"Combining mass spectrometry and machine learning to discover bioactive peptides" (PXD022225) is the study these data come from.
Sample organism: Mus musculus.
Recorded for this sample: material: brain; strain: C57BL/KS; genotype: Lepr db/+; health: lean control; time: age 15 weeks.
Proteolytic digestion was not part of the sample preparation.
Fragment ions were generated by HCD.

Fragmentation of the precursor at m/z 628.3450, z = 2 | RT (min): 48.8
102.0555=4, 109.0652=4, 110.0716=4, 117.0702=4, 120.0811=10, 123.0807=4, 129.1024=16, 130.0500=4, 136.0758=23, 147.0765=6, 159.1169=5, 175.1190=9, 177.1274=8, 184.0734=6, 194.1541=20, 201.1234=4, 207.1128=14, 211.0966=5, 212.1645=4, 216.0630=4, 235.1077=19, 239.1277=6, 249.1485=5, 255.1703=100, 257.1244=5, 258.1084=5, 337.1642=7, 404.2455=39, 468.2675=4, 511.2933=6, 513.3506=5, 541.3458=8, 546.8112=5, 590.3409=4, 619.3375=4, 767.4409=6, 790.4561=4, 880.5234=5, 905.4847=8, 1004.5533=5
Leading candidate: YAVDTVLRYR [90%]
Modified residues: none; Elemental formula: C57H90N16O16; Theoretical neutral mass: 1254.6721 Da; Bond coverage: 4 of 9; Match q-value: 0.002; Protein: Brevican core protein (Bcan, Q61361); Protein's organism: Mus musculus; Measured neutral mass: 1254.675 Da; Residues the ladder does not order: V3-D4, T5-Y9
What each peak is:
- imm(Y), 136.0758
- y1, 175.1190
- a2, 207.1128
- b2, 235.1077
- y6^2+, 404.2455
- y8^2+, 511.2933
- y9^2+, 546.8112
- y4-NH3, 590.3409
- precursor-H2O^2+, 619.3375
- y6-NH3, 790.4561
- y7-NH3, 905.4847
- y8-NH3, 1004.5533